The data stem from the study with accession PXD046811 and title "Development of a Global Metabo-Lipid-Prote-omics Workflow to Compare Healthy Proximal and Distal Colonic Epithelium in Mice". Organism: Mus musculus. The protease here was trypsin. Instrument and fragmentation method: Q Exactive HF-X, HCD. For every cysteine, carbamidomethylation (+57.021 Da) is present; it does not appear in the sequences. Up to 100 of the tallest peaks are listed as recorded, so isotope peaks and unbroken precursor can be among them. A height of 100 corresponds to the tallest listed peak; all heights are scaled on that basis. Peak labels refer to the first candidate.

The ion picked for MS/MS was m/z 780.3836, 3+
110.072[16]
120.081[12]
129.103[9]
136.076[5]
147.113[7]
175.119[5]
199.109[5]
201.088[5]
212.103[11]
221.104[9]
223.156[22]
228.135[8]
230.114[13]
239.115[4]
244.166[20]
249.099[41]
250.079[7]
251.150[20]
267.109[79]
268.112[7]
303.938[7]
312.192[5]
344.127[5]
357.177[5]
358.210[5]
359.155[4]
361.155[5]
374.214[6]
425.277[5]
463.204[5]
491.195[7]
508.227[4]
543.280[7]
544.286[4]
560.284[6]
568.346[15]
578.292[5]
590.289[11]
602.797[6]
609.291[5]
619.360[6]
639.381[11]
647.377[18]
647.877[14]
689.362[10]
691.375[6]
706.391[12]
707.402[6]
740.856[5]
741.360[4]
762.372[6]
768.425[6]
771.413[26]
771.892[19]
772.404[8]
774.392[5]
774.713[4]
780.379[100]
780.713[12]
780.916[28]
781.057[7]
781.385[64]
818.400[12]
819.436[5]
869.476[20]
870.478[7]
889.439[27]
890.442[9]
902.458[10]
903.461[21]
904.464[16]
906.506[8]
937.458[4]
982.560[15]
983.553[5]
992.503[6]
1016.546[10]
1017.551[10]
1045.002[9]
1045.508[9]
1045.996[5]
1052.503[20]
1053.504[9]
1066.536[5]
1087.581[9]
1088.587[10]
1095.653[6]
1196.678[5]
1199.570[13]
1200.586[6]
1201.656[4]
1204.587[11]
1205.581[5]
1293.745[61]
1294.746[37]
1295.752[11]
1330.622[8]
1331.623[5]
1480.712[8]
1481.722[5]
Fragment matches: imm(H) at 110.07, imm(F) at 120.08, imm(Y) at 136.08, y1 at 175.12, a2 at 223.16, b2 at 251.15, y5 at 619.36, y6-NH3 at 689.36, y6 at 706.39, y13(2+) at 740.86, y13(2+) 13C at 741.36, precursor-H2O(3+) at 774.39, precursor-NH3(3+) at 774.71, precursor(3+) at 780.38, precursor(3+) 13C at 780.71, y8 at 906.51, y18(2+) at 1045.00, y18(2+) 13C at 1045.51, y9 at 1066.54, y13 at 1480.71, y13 13C at 1481.72
Proposed sequence: HITDYKTPESTCSLSSPFLR
Probability: 0.99
Alternatives: none
Precursor mass error: +1.1 ppm | Share of listed intensity explained: 22% | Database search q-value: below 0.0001 | Organism: Mus musculus
Likely interfering peptide: ASAELALGENNEVLK (2+, m/z 779.41): y1 at 147.11, b3 at 230.11, b4 at 359.16, b6 at 543.28, y8 at 902.46